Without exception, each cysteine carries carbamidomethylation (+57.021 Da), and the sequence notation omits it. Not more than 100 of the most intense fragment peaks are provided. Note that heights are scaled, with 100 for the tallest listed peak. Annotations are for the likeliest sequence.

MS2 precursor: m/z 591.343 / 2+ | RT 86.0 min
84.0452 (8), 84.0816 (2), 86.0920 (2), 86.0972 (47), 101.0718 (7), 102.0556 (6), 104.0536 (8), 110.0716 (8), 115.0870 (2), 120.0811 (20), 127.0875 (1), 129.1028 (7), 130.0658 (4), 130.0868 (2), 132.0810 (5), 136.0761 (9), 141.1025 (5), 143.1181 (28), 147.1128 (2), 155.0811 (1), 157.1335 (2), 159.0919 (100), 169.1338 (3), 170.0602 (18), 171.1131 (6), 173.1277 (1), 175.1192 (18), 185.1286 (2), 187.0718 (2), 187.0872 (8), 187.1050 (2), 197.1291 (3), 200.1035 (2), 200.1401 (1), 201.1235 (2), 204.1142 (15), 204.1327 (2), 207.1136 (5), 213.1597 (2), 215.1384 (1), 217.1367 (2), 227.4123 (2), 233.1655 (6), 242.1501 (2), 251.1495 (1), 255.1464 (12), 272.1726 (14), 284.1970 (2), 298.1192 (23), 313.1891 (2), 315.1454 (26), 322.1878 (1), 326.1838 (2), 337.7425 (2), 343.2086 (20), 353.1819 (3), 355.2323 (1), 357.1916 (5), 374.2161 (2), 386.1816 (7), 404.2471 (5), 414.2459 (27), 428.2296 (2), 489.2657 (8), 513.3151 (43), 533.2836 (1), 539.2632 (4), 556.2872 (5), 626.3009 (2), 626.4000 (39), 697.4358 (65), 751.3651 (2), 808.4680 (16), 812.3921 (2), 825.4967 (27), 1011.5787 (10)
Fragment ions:
84.0452  Q-NH3 immonium
86.0972  L/I immonium
101.0718  Q immonium
143.1181  a2+
157.1335  int(AI-CO)
159.0919  W immonium
171.1131  b2+
175.1192  y1+
185.1286  int(AI)
200.1035  int(QA)
213.1597  int(IV)
242.1501  int(VAA)
255.1464  y2-NH3+
272.1726  y2+
284.1970  int(AIV)
313.1891  int(QAI)
315.1454  int(WQ)
326.1838  y3-NH3+
343.2086  y3+
355.2323  int(AIVA)
357.1916  b3+
386.1816  int(WQA)
414.2459  y4+
428.2296  int(IWQ)
513.3151  y5+
539.2632  b5-NH3+
556.2872  b5+
626.4000  y6+
697.4358  y7+
808.4680  y8-NH3+
825.4967  y8+
1011.5787  y9+
ID: GIWQAIVAAPR [confident, 99%]
Molecular formula: C55H88N16O13 | Calculated monoisotopic mass: 1180.6717 Da | Explained intensity: 73% | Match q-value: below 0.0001 | Protein match: Rhodanese domain protein (Pden_0523, A1AZE1) | Protein positions: 228-238 | Organism: Paracoccus denitrificans | Precursor neutral mass: 1180.671 Da

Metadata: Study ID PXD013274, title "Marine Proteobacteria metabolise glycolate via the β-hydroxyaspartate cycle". The sample is from Paracoccus denitrificans PD1222. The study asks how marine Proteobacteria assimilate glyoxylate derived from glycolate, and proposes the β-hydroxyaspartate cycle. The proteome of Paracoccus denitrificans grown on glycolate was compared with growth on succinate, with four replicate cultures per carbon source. The sample: strain: PD1222; material: cells; time: mid-exponential phase; extract: SDS lysate, tryptic peptides (SP3). The enzyme used for digestion was trypsin. Source instrument: Q Exactive.